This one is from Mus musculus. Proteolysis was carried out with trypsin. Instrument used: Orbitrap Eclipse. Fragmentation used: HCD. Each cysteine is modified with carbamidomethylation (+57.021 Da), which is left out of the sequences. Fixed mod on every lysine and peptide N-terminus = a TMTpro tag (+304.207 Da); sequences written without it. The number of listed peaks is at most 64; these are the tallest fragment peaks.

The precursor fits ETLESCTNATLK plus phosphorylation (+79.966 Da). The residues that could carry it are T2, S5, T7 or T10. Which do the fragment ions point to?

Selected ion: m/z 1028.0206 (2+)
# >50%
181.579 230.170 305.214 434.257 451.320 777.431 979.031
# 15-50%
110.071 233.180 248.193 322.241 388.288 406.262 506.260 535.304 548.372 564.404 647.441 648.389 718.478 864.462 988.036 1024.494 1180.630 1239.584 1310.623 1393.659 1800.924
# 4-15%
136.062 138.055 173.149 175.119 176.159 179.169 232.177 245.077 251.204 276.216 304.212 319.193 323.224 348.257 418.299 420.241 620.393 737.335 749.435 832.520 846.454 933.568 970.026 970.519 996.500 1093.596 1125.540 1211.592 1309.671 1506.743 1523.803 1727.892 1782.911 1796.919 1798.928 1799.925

For b7 at 1125.540, b8 at 1239.584 and b9 at 1310.623, T10 gives a match and placement on T7 gives none. The ion evidence from b5 at 864.462, b6 at 1024.494 and b8 at 1239.584 matches a modified T10 and not a modification on S5. b2 at 535.304, b4 at 777.431 and b8 at 1239.584 can be matched with the modification on T10, but not with it on T2. The answer is T10, corresponding to ETLESCTNAT(+79.97)LK.

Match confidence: 0.99
Fragment ions:
305.21 whole tag
406.26 a1
434.26 b1
451.32 y1
535.30 b2
564.40 y2
620.39 a3
647.44 y3-H3PO4
648.39 b3
718.48 y4-H3PO4
749.44 a4
777.43 b4
832.52 y5-H3PO4
846.45 b5-H2O
864.46 b5
933.57 y6-H3PO4
979.03 prec-H3PO4^2
996.50 a6
1024.49 b6
1093.60 y7-H3PO4
1125.54 b7
1180.63 y8-H3PO4
1211.59 a8
1239.58 b8
1309.67 y9-H3PO4
1310.62 b9
1393.66 b10-H3PO4
1506.74 b11-H3PO4
1523.80 y11-H3PO4